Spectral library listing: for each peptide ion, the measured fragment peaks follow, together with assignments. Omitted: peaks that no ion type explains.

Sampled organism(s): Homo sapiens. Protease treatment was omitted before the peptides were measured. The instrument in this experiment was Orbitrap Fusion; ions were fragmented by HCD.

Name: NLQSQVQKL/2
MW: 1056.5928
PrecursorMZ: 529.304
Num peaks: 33
84.045 20 imm. Q-NH3
84.081 23 imm. K-NH3
86.097 66 imm. L/I
87.056 7 a1
101.072 40 imm. Q
200.141 100 a2
216.100 21 internal-QS
228.137 39 b2
257.164 8 internal-QK
260.199 41 y2
315.170 8 internal-SQV
326.149 6 internal-QSQ-H2O
339.169 7 b3-NH3
344.160 8 internal-QSQ
356.196 19 b3
370.249 9 y3-H2O
371.232 10 y3-NH3
388.260 12 y3
406.739 10 y7-H2O^2+
426.203 7 b4-NH3
443.230 12 b4
463.761 14 b8^2+
472.287 6 y8^2+
487.330 11 y4
520.302 9 p-H2O^2+
571.290 7 b5
615.390 6 y5
670.359 16 b6
702.422 42 y6
798.420 18 b7
812.471 13 y7-H2O
813.461 21 y7-NH3
830.482 52 y7
Confidence in the match: 99%

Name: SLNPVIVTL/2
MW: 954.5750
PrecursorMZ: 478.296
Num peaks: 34
86.096 100 imm. L/I
87.055 20 imm. N
132.102 59 y1
169.134 21 internal-PV-CO
173.129 61 a2
185.165 6 internal-VI-CO
197.129 27 internal-PV
201.124 40 b2
212.103 8 internal-NP
213.160 5 internal-VI
215.139 8 y2-H2O
233.150 80 y2
310.213 17 internal-PVI
311.172 18 internal-NPV
314.208 7 y3-H2O
315.167 14 b3
332.218 19 y3
409.281 7 internal-PVIV
412.219 6 b4
424.256 10 internal-LNPV
445.303 8 y4
483.294 5 a5
494.261 6 b5-NH3
511.289 18 b5
606.362 6 b6-H2O
607.349 7 b6-NH3
624.372 38 b6
641.423 9 y6
705.430 9 b7-H2O
706.419 9 b7-NH3
723.440 33 b7
755.467 6 y7
806.477 12 b8-H2O
824.488 16 b8
Confidence in the match: 99%

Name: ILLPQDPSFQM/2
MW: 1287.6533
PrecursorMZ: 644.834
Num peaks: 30
101.071 17 imm. Q
104.053 8 imm. M
120.081 81 imm. F
150.058 37 y1
199.181 40 a2
213.087 9 internal-DP
226.119 22 internal-PQ
227.176 73 b2
244.093 6 internal-QD
260.107 39 y2-H2O
261.090 22 y2-NH3
276.134 14 internal-FQ
278.117 31 y2
340.260 53 b3
341.146 78 internal-PQD
454.229 12 internal-LPQD
460.219 12 internal-PSFQ
525.231 19 internal-PQDPS
565.371 20 b5
609.271 49 y5
636.326 8 p-NH3^2+
672.298 10 internal-PQDPSF
680.397 46 b6
724.296 16 y6
846.472 9 b8-H2O
864.482 21 b8
932.382 10 y8-NH3
949.408 100 y8
1011.550 47 b9
1139.609 33 b10
Confidence in the match: 99%

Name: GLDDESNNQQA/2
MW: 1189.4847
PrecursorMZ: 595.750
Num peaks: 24
86.096 27 imm. L/I
90.055 9 y1
101.070 24 imm. Q
143.117 100 a2
171.112 45 b2
200.103 16 y2-H2O
201.087 28 y2-NH3
218.113 18 y2
286.140 19 b3
329.145 12 y3-NH3
360.104 12 internal-DDE
401.166 17 b4
460.214 12 y4
530.210 50 b5
574.260 12 y5
586.740 19 p-H2O^2+
587.238 65 p-NH3^2+
617.241 12 b6
644.264 16 y6-NH3
661.289 28 y6
828.306 11 b8-NH3
845.328 15 b8
956.351 15 b9-NH3
973.385 22 b9
Confidence in the match: 99%

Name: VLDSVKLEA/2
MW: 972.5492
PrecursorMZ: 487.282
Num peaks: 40
84.044 2 imm. E-H2O
84.081 21 imm. K-NH3
86.096 61 imm. L/I
90.055 9 y1
175.071 2 internal-DS-CO
185.165 76 a2
201.087 6 y2-H2O
201.123 3 internal-LD-CO
203.066 4 internal-DS
213.160 49 b2
215.139 2 internal-LE-CO
219.098 2 y2
228.171 5 internal-VK
229.118 6 internal-LD
242.187 2 internal-KL
243.134 3 internal-LE
284.124 7 internal-DSV-H2O
298.140 4 internal-LDS-H2O
302.135 3 internal-DSV
316.151 4 internal-LDS
328.187 9 b3
332.182 2 y3
371.229 3 internal-KLE
397.209 4 b4-H2O
415.219 4 b4
428.287 4 internal-SVKL
430.230 5 internal-DSVK
437.748 2 y8^2+
442.759 9 b8^2+
460.277 14 y4
478.277 8 p-H2O^2+
514.288 2 b5
559.346 7 y5
646.378 15 y6
743.394 5 y7-H2O
755.466 5 b7
761.404 100 y7
856.478 6 y8-H2O
874.487 12 y8
884.508 10 b8
Confidence in the match: 99%

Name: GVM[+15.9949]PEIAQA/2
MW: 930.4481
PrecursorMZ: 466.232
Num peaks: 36
84.044 79 imm. E-H2O
86.096 40 imm. L/I
90.055 36 y1
101.071 65 imm. Q
129.102 54 a2
157.097 49 b2
185.129 5 internal-IA
199.108 19 internal-PE-CO
200.103 78 y2-H2O
201.087 55 y2-NH3
218.114 32 y2
227.103 59 internal-PE
240.135 12 b3-CH4SO
245.096 19 internal-M[+15.9949]P
272.125 24 y3-NH3
289.151 24 y3
304.133 96 b3
313.188 4 internal-IAQ
340.187 34 internal-PEI
374.139 18 internal-M[+15.9949]PE
402.235 5 y4
411.225 14 internal-PEIA
487.223 13 internal-M[+15.9949]PEI
530.229 26 b5
539.283 16 internal-PEIAQ
579.315 16 b6-CH4SO
611.305 7 y6-NH3
615.318 7 a6
625.302 4 b6-H2O
628.331 43 y6
643.313 100 b6
650.351 15 b7-CH4SO
696.339 4 b7-H2O
714.349 72 b7
775.365 7 y7
842.407 13 b8
Confidence in the match: 99%